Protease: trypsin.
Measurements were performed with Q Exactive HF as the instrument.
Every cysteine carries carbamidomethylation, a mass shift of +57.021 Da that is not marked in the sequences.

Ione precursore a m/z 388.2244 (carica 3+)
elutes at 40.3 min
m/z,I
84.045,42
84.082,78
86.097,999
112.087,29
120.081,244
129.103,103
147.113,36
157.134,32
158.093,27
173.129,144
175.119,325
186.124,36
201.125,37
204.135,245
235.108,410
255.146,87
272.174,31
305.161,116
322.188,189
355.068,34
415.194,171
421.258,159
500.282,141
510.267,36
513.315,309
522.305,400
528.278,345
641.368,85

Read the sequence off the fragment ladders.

Since the precursor at m/z 388.2244 has charge 3+, its neutral mass is 1161.651 Da.

y series, C-terminal end first, starting from the mass of water plus a proton (19.018):
y1 175.119: +156.101 = R
y2 322.188: +147.069 = F
y3 421.258: +99.070 = V
y4 522.305: +101.047 = T
Going from the last y ion to the whole peptide (MH+): 640.35 = a stretch of undetermined residues

The b-ion series, read from the N-terminus, with a start of 1.007 (one proton):
b ion 415.194: +414.187 = a stretch of undetermined residues
b ion 528.278: +113.084 = L/I
b ion 641.368: +113.090 = L/I

That gives <414.187>LLTVFR; these steps do not settle the rest. Read L as L or I.

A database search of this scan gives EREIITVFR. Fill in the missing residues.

414.187: ERE, 414.186 by calculation
Its calculated mass is 1161.651 Da, and the precursor gives 1161.651.

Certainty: 0.99
Explained peaks:
86.10: immonium L/I
522.31: y4
528.28: b4
175.12: y1
120.08: immonium F
322.19: y2
415.19: b3
421.26: y3
173.13: internal-TV-CO
500.28: a4
305.16: y2-NH3
641.37: b5
84.05: immonium E-H2O
201.13: internal-TV
510.27: b4-H2O
112.09: immonium R-NH3
158.09: y1-NH3